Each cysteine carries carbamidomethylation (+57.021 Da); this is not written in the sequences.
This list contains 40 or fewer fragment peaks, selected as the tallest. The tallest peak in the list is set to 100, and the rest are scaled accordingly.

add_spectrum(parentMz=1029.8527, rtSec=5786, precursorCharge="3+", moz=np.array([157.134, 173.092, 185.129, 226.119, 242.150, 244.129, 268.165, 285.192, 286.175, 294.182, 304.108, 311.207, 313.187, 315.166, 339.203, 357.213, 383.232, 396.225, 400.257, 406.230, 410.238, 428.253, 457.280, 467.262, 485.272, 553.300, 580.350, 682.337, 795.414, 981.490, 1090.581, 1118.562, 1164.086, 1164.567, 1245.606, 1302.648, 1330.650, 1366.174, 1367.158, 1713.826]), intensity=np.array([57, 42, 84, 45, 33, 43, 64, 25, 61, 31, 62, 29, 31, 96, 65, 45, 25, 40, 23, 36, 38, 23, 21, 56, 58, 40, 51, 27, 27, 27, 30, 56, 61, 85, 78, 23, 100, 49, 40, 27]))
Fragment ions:
406.230 y4
553.300 y5
682.337 y6
795.414 y7
981.490 y8
1118.562 y9
1713.826 y14
1164.086 y20 2+
1245.606 y21 2+
1330.650 y23 2+
1366.174 y24 2+
185.129 b2
286.175 b3
357.213 b4
428.253 b5
485.272 b6
268.165 b3-H2O
339.203 b4-H2O
410.238 b5-H2O
467.262 b6-H2O
580.350 b7-H2O
157.134 a2
400.257 a5
457.280 a6
173.092 internal AT
226.119 internal ATA-H2O
242.150 internal AGL
244.129 internal ATA
313.187 internal AAGL
315.166 internal SNL
Candidate: IATAAGLYGSNLLEHTEIDHWLEFSATK (confident)
Mods: none | Elemental formula: C140H211N35O44 | Mass error: +0.4 ppm | Share of listed intensity explained: 79% | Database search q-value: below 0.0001

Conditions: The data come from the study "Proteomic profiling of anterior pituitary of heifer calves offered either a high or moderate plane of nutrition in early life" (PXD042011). The biological material was derived from Bos taurus. The peptides result from digestion with trypsin. Spectra were acquired by HCD fragmentation; the instrument was Q Exactive HF.